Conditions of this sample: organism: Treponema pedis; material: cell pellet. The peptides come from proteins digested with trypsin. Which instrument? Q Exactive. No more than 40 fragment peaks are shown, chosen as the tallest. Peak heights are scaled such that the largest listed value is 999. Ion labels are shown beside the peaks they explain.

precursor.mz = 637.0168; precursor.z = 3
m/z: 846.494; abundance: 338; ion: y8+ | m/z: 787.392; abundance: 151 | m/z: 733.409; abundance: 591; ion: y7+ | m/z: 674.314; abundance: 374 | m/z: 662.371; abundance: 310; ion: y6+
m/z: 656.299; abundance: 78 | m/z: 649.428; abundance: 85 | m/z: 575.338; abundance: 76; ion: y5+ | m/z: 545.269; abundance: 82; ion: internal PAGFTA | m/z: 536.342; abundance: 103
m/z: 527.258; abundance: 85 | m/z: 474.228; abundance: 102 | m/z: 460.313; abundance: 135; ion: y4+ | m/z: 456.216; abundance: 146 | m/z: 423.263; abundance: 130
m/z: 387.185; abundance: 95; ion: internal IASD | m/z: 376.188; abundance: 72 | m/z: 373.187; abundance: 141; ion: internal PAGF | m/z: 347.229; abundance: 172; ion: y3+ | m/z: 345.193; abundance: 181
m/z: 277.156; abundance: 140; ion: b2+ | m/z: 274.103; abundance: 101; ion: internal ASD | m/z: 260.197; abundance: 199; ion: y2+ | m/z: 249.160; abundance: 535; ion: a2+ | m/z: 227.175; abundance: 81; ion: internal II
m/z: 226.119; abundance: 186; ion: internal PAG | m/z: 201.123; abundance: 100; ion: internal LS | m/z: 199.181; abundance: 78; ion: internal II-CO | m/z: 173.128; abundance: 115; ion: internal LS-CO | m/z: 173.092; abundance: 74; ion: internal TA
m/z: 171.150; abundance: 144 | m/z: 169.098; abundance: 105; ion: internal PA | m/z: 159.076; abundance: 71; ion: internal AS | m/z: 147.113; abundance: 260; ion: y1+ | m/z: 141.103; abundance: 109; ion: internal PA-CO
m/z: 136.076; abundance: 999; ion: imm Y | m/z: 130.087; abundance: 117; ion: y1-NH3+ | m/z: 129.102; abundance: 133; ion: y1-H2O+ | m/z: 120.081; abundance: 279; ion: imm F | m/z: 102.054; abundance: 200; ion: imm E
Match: YLPAGFTAEIIASDLSLK (99%)
Formula: C89H141N19O27
Monoisotopic mass: 1908.0244 Da
Matched intensity: 78%
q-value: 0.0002
Source protein: protein-glutamate O-methyltransferase (cheR, S6A8K1)
Precursor neutral mass: 1908.029 Da
Residues the ladder does not order: Y1-L2, P3-I10